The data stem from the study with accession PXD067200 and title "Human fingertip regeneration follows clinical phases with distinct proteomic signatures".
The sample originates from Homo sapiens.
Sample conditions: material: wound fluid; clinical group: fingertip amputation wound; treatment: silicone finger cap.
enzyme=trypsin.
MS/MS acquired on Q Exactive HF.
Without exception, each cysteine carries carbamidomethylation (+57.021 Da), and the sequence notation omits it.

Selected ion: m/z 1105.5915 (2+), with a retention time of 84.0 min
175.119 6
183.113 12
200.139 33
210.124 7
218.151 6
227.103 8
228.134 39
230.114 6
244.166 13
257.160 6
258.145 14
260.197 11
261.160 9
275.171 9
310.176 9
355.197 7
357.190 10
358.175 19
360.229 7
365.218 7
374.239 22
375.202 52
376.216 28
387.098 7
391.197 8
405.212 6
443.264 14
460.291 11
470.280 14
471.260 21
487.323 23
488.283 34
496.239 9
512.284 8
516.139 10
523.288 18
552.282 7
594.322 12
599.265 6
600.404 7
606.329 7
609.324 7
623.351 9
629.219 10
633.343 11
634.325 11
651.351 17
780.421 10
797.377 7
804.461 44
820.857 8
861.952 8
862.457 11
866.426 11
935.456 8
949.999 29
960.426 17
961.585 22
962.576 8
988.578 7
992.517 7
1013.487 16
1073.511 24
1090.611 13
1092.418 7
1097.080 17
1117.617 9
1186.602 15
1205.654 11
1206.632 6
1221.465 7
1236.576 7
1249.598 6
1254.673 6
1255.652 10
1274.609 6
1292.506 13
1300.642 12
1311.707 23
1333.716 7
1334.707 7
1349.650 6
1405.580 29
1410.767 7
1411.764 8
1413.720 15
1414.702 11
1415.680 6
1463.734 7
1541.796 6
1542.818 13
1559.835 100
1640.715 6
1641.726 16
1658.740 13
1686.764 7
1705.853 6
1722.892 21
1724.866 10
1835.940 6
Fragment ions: y2+ +IK at 260.197, y3+ +N at 374.239, y4+ +L at 487.323, y5+ +I at 600.404, y8+ +PTY at 961.585, y9+ +E at 1090.611, y10+ +D at 1205.654, y11+ +K at 1333.716, y13+ +PE at 1559.835, y13++ at 780.421, y14+ +Y at 1722.892, y14++ at 861.952, b2+ +QV at 228.134, b3+ +F at 375.202, b4+ +L at 488.283, b5+ +Y at 651.351, b10+ at 1249.598, y10-H2O++ at 594.322, y13-H2O+ at 1541.796, y13-NH3+ at 1542.818, b2-H2O+ at 210.124, b3-H2O+ at 357.190, b3-NH3+ at 358.175, b4-H2O+ at 470.280, b4-NH3+ at 471.260, b5-H2O+ at 633.343, b5-NH3+ at 634.325, b9-NH3++ at 552.282, b13-NH3++ at 797.377, b14-H2O+ at 1705.853, a2+ at 200.139, a4+ at 460.291, a5+ at 623.351, parent-NH3++ at 1097.080, internal PE at 227.103, internal EK at 258.145, internal FL at 261.160, internal PEK at 355.197, internal VFL at 360.229, internal PEKDE at 599.265, y14++ isotope at 862.457
Potential peptides:
* QVFLYPEKDEPTYILNIK - 99%
Elemental formula: C105H160N22O30
Mass error: +0.6 ppm
Explained intensity: 51%
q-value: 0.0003
Species: Homo sapiens
Likely co-fragmented peptide: GDTFSCMVGHEALPLAFTQK (2+, m/z 1105.02): y2+ at 275.171, y3+ at 376.216, y4+ at 523.288, y7+ at 804.461, y9+ at 988.578, b10+ at 1092.418, y10+ at 1117.617, b11+ at 1221.465, b12+ at 1292.506, y12+ at 1311.707, b13+ at 1405.580, y13+ at 1410.767, b16+ at 1686.764